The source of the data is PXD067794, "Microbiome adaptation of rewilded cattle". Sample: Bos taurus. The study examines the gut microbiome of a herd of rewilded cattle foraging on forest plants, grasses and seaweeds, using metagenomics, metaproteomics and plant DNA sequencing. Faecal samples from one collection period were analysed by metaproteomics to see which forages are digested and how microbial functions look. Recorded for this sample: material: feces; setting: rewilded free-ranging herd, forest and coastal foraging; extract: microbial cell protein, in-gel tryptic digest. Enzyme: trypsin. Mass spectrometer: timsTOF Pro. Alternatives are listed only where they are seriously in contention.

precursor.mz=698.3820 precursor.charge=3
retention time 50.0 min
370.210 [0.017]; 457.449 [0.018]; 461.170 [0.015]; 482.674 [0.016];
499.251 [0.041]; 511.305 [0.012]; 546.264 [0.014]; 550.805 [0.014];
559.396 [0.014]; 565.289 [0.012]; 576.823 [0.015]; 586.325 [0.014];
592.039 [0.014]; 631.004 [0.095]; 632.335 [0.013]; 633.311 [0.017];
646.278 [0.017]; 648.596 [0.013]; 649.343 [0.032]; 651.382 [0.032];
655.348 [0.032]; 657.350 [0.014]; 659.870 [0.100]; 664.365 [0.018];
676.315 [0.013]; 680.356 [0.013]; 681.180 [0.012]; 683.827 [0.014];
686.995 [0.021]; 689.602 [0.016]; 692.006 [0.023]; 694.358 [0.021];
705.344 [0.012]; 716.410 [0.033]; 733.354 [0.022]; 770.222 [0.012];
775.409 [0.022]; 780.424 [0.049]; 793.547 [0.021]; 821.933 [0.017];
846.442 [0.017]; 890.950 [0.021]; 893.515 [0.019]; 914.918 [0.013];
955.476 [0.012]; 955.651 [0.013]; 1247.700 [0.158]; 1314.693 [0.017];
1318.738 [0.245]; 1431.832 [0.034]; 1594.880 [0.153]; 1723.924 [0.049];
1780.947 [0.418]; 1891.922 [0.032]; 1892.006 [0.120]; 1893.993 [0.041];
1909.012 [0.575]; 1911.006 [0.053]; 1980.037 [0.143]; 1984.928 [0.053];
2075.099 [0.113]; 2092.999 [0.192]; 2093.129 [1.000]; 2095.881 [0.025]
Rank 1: LAQGEYIAPEKIETVYIR (99%)
Mods: none; Monoisotopic mass: 2092.1205 Da; Error: +1.8 ppm; Share of listed intensity explained: 74%; Bonds covered: 13 of 17; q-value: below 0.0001; Order not fixed by the main ion series: P9-E10, T14-V15, Y16-R18
Ions assigned: b4 370.21, b5 499.25, y8++ 511.31, y5 651.38, b12++ 657.35, y11++ 659.87, y12++ 716.41, b7 775.41, y6 780.42, b15++ 821.93, b8 846.44, y7 893.52, y10 1247.70, y11 1318.74, y12 1431.83, y13 1594.88, y14 1723.92, y15 1780.95, y16-NH3 1892.01, y16 1909.01, y17 1980.04, prec 2093.13